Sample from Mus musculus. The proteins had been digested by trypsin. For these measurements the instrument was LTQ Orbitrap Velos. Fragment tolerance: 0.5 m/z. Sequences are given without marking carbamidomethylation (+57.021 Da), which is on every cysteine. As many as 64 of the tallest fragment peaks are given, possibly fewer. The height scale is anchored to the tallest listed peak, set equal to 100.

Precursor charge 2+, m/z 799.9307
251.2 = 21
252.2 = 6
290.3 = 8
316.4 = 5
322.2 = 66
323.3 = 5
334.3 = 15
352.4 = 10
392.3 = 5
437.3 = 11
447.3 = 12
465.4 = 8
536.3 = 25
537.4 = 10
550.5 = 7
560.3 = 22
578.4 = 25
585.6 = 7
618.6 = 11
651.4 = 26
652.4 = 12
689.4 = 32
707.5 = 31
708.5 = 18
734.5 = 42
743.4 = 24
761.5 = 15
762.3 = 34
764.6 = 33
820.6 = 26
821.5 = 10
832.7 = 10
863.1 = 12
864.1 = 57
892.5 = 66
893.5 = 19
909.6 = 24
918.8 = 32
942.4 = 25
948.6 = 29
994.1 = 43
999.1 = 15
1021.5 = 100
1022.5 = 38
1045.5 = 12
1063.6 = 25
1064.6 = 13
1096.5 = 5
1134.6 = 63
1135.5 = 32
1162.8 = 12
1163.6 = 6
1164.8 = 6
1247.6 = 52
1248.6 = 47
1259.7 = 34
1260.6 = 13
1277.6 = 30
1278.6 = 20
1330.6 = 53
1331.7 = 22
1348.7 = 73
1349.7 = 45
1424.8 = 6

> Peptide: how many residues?
The peptide is 13 residues long.

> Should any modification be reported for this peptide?
No reportable modification.

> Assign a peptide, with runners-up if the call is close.
- LHTLLELQDVDFR (firm)

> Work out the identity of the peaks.
y2	322.2
y3	437.3
y4	536.3
y5	651.4
y7	892.5
y8	1021.5
y9	1134.6
y10	1247.6
y11	1348.7
y12^2	743.4
b2	251.2
b3	352.4
b4	465.4
b5	578.4
b6	707.5
b7	820.6
b8	948.6
b9	1063.6
b10	1162.8
b11	1277.6
b12	1424.8
y6-18	761.5
b3-18	334.3
b4-18	447.3
b5-18	560.3
b6-18	689.4
b11-18	1259.7
a5	550.5
y4+i	537.4
y5+i	652.4
b6+i	708.5
b7+i	821.5
y7+i	893.5
y8+i	1022.5
b9+i	1064.6
y9+i	1135.5
y10+i	1248.6
b11-18+i	1260.6
b11+i	1278.6
y11+i	1349.7

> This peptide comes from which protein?
Centrosomal protein of 72 kDa (Cep72, Q9D3R3), residues 96 to 108.

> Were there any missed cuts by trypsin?
Missed sites: 0.

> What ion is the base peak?
The peak at m/z 1021.5 is y8: the last 8 residues (ELQDVDFR), charge 1+.